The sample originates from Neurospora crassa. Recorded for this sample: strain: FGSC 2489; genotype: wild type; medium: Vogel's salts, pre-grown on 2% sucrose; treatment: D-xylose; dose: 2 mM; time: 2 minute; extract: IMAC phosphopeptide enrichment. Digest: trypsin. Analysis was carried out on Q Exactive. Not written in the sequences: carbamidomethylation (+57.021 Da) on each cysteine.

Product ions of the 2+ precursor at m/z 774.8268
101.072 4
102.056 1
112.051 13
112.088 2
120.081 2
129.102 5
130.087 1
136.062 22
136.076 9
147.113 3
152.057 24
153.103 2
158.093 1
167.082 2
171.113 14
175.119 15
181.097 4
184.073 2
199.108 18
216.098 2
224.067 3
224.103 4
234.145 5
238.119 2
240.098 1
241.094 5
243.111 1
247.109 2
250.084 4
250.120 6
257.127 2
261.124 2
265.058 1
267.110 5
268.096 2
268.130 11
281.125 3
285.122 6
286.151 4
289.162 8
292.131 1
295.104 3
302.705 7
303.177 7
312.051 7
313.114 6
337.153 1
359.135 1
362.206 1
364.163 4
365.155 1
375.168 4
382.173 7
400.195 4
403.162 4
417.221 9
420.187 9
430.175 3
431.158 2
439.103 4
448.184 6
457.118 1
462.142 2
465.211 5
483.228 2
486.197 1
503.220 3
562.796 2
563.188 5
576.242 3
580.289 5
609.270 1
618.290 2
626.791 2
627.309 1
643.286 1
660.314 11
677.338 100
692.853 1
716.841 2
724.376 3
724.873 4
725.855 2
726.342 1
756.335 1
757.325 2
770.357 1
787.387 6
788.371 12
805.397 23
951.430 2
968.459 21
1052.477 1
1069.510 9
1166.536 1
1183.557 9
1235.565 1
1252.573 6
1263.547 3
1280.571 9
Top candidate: TPS[Phospho]NTYQPYNQR
Confidence: 99%
Modified residues: phosphorylation on S3
Formula: C63H94N19O25P
Calculated monoisotopic mass: 1547.6406 Da
Share of listed intensity explained: 56%
Cleavages seen: 10 of 11
Stretches of unproven order: T1-P2
Assignments: 101.072 = imm(Q) | 112.088 = imm(R-NH3) | 136.076 = imm(Y) | 158.093 = y1-NH3 | 171.113 = a2 | 175.119 = y1 | 181.097 = b2-H2O | 199.108 = b2 | 216.098 = int NT | 243.111 = int NQ | 261.124 = int PY | 265.058 = int PS[Phospho] | 268.130 = b3-H3PO4 | 286.151 = y2-NH3 | 292.131 = int YQ | 303.177 = y2 | 375.168 = int PYN | 382.173 = b4-H3PO4 | 400.195 = y3-NH3 | 417.221 = y3 | 462.142 = b4-H2O | 563.188 = b5-H2O | 580.289 = y4 | 626.791 = y10-H3PO4^2+ | 660.314 = y5-NH3 | 677.338 = y5 | 788.371 = y6-NH3 | 805.397 = y6 | 951.430 = y7-NH3 | 968.459 = y7 | 1052.477 = y8-NH3 | 1069.510 = y8 | 1183.557 = y9 | 1252.573 = y10-H3PO4